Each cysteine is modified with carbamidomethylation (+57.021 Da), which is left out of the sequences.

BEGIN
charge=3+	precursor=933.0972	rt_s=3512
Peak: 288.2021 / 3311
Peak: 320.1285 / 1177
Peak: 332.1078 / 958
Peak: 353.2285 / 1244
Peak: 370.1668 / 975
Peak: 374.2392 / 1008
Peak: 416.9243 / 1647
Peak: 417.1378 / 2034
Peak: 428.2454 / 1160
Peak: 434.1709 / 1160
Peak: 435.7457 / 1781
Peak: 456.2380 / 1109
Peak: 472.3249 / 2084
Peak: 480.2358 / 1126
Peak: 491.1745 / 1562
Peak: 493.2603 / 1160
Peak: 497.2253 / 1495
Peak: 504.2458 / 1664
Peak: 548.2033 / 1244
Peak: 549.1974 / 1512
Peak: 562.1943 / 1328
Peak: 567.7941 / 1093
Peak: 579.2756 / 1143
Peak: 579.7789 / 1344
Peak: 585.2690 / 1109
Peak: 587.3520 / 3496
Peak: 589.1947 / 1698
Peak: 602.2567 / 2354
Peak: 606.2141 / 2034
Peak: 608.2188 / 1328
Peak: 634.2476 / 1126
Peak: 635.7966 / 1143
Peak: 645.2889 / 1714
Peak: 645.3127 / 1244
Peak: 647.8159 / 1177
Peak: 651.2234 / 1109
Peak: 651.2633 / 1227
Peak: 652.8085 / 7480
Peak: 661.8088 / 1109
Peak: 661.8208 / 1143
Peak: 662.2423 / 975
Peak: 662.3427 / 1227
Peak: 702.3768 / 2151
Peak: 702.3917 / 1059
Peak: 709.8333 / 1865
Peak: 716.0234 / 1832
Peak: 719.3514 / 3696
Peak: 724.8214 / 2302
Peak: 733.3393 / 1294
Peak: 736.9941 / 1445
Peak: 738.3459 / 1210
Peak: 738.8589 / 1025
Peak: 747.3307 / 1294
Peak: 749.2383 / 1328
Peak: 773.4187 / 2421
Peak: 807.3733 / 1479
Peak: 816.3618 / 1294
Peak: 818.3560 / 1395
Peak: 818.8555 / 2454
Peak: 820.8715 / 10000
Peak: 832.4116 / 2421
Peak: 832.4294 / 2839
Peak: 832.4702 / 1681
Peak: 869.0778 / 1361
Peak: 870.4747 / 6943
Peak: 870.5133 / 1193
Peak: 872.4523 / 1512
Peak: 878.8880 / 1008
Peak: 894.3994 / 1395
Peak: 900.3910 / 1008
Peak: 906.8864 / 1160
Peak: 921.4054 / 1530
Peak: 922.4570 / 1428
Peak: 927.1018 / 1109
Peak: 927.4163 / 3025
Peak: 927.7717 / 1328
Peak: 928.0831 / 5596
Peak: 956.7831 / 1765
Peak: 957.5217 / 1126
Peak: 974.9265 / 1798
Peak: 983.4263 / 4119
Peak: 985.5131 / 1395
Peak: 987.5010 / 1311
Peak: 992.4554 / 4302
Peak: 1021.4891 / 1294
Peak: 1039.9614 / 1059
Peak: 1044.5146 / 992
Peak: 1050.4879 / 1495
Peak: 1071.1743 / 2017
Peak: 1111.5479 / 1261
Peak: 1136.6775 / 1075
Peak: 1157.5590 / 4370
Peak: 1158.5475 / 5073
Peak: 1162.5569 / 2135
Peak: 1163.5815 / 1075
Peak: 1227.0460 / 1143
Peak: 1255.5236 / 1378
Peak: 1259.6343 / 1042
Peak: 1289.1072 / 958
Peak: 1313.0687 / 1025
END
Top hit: VPGSYSGALCGLCGNFN[+0.9840]GDPADDLALR
Conf.: 0.95
Modifications: deamidation on N17
Elemental formula: C118H181N33O42S2
Calculated mass: 2796.2483 Da
Error: +7.7 ppm
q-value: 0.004
Fragment assignments:
y2 288.2021
int(GNFN[+0.9840]) 434.1709
y8^2+ 435.7457
y4 472.3249
int(CGLC) 491.1745
y9^2+ 493.2603
b5 504.2458
y11^2+ 579.2756
y11^2+ 13C 579.7789
y5 587.3520
y12^2+ 652.8085
y6 702.3768
y13^2+ 709.8333
y14^2+ 738.3459
y7 773.4187
y15^2+ 818.3560
y15^2+ 13C 818.8555
b9 832.4116
y8 870.4747
y17-H2O^2+ 894.3994
prec-H2O^3+ 927.1018
prec-NH3^3+ 927.4163
y18-NH3^2+ 974.9265
y18^2+ 983.4263
y9 985.5131
b10 992.4554
y19^2+ 1039.9614
y11 1157.5590
b12 1162.5569

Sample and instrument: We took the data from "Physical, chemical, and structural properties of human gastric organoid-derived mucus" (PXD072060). Species in the dataset: Homo sapiens and Sus scrofa domesticus. Enzymatic digestion was performed using trypsin. The mass spectrometer was Bruker Daltonics timsTOF series.